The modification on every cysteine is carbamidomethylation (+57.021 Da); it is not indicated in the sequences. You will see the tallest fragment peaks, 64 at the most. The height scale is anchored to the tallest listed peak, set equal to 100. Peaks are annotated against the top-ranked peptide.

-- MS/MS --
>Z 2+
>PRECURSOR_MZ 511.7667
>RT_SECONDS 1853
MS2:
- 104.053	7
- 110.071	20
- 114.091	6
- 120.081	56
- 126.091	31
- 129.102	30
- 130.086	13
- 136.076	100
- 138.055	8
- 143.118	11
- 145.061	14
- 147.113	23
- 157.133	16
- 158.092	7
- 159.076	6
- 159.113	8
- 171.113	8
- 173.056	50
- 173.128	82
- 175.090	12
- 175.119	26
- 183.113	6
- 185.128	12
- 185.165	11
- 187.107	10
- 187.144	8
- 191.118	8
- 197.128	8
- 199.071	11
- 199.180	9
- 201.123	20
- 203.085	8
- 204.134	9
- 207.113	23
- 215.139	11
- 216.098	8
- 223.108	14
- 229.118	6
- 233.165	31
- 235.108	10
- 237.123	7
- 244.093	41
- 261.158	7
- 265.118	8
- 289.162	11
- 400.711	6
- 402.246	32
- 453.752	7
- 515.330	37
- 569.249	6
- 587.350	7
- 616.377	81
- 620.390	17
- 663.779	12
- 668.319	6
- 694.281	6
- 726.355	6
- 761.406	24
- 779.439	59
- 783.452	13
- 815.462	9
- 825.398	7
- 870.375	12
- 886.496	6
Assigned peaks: 175.119 (y1+) | 289.162 (y2+) | 402.246 (y3+) | 515.330 (y4+) | 616.377 (y5+) | 779.439 (y6+) | 173.056 (b2+) | 244.093 (b3+) | 158.092 (y1-NH3+) | 145.061 (a2+) | 216.098 (a3+) | 136.076 (imm Y)
Best hit: DGAYTILNR
Estimated probability: 0.99
Runners-up: none found
Monoisotopic mass: 1021.5193 Da; Precursor error: -0.4 ppm; Cleavages seen: 7 of 8; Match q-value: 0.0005

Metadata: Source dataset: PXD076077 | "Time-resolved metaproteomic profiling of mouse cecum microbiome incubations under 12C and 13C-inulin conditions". The digestion used trypsin. Fragmentation: HCD; instrument: Orbitrap Fusion.